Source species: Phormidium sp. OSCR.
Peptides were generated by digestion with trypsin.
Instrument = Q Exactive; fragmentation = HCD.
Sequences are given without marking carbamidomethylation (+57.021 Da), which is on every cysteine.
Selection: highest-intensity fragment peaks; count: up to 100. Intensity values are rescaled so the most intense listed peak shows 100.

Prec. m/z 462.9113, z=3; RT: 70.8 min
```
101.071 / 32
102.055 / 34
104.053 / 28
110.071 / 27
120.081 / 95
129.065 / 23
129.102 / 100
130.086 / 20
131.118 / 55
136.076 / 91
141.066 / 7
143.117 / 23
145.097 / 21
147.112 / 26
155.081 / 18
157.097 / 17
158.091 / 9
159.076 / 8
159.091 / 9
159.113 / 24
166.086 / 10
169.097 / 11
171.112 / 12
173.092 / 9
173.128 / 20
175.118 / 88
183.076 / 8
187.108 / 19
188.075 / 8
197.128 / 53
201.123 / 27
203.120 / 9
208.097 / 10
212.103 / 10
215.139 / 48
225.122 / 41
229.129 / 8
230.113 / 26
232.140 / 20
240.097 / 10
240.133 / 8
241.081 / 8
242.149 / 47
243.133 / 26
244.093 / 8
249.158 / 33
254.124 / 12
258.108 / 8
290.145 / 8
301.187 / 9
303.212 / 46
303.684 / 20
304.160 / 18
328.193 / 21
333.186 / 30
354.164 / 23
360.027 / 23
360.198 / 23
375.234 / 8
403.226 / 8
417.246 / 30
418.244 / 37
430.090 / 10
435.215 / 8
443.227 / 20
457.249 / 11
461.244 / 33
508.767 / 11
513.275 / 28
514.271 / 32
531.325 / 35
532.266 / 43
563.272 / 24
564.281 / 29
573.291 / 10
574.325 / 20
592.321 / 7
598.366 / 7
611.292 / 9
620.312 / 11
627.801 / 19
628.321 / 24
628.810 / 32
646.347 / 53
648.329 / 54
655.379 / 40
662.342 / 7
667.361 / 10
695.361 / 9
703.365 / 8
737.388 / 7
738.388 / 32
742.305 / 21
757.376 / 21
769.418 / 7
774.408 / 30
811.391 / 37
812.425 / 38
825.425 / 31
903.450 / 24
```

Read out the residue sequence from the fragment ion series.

Since the precursor at m/z 462.9113 has charge 3+, its neutral mass is 1385.712 Da.

Beginning at water plus a proton (19.018), read the y ions from the C-terminus:
y1 147.112: +128.094 = K
y2 303.212: +156.100 = R
y3 418.244: +115.032 = D
y4 531.325: +113.081 = L/I
y5 646.347: +115.022 = D
y6 774.408: +128.061 = Q
y7 903.450: +129.042 = E
Remaining mass between the last y ion and MH+: 483.27 = an unresolved gap

From these steps alone: <483.27>EQDLDRK. Read L as L or I.

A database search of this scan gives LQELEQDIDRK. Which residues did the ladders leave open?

483.27 Da is LQEL, whose residues add up to 483.269.
The whole peptide comes to 1385.715 Da, against 1385.712 measured.

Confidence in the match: confident, 99%
Explained peaks:
- 101.071: imm. Q
- 102.055: imm. E
- 129.102: y1-H2O
- 130.086: y1-NH3
- 147.112: y1
- 225.122: b2-NH3
- 242.149: b2
- 303.212: y2
- 354.164: b3-NH3
- 418.244: y3
- 443.227: y7-H2O²⁺
- 508.767: y8²⁺
- 531.325: y4
- 564.281: y9-H2O²⁺
- 573.291: y9²⁺
- 628.321: y10-H2O²⁺
- 628.810: y10-NH3²⁺
- 646.347: y5
- 757.376: y6-NH3
- 774.408: y6
- 903.450: y7